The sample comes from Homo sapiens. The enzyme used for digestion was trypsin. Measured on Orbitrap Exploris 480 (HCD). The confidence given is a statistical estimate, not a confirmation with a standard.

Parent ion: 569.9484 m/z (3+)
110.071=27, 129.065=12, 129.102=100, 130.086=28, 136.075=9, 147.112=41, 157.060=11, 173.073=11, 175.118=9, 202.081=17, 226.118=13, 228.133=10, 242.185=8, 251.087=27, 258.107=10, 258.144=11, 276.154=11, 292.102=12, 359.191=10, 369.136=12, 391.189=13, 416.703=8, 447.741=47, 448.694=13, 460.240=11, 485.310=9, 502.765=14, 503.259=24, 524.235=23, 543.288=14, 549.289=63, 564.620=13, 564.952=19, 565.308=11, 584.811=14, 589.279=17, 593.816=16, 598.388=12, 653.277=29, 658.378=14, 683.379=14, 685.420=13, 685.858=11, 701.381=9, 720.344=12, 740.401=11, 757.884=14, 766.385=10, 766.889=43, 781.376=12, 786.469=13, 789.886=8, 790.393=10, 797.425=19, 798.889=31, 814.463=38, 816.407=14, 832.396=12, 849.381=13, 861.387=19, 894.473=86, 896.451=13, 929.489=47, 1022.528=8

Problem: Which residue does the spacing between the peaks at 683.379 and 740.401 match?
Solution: Difference 57.022, in line with glycine (G) (residue mass 57.021).

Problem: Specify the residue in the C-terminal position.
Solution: Lysine (K).

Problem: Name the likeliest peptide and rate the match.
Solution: SNQEQVQPGGPPRGEK [99%]

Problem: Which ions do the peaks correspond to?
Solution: {"y1-H2O": 129.10, "y1-NH3": 130.09, "y1": 147.11, "b2": 202.08, "y2-H2O": 258.14, "y2": 276.15, "y9(2+)": 447.74, "y13(3+)": 460.24, "y10-H2O(2+)": 502.77, "y10-NH3(2+)": 503.26, "y6": 683.38, "y7": 740.40, "y8": 797.43, "y9": 894.47, "y10": 1022.53}